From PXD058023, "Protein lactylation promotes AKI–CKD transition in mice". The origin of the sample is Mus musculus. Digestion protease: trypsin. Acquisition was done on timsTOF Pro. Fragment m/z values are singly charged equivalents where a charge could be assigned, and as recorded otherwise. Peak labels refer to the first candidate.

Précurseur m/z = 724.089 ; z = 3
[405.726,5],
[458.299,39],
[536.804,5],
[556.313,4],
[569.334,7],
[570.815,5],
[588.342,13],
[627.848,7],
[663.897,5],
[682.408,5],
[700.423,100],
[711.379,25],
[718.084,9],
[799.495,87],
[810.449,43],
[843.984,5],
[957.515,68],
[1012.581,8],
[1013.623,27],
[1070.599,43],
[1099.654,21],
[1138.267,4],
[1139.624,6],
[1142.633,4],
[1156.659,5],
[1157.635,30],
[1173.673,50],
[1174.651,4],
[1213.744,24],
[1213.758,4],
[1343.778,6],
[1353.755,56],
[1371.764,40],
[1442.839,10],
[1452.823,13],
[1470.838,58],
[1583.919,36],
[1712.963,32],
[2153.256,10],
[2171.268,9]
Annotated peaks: 700.423 = y6, 799.495 = y7, 957.515 = b8, 1470.838 = b12, 1353.755 = b11-H2O, 1070.599 = b9, 810.449 = b7, 1371.764 = b11, 458.299 = y4, 1583.919 = b13, 1712.963 = b14, 1157.635 = b10, 1013.623 = y8, 711.379 = b6, 1213.744 = y10, 1452.823 = b12-H2O, 1442.839 = y12-NH3, 718.084 = precursor-H2O 3+, 1012.581 = b17 2+, 569.334 = y5-H2O, 1139.624 = b10-H2O, 1343.778 = y11-NH3, 405.726 = b7 2+, 682.408 = y6-H2O
Sequence: RTQVPEVFLSK[+86.0368]VLEPTLK
Confidence: 90%
Modified residues: hydroxyisobutyrylation on K11
Molecular formula: C100H168N24O29
Intensity explained: 83%
Bonds covered: 10 of 17
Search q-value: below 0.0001
Precursor neutral mass: 2169.245 Da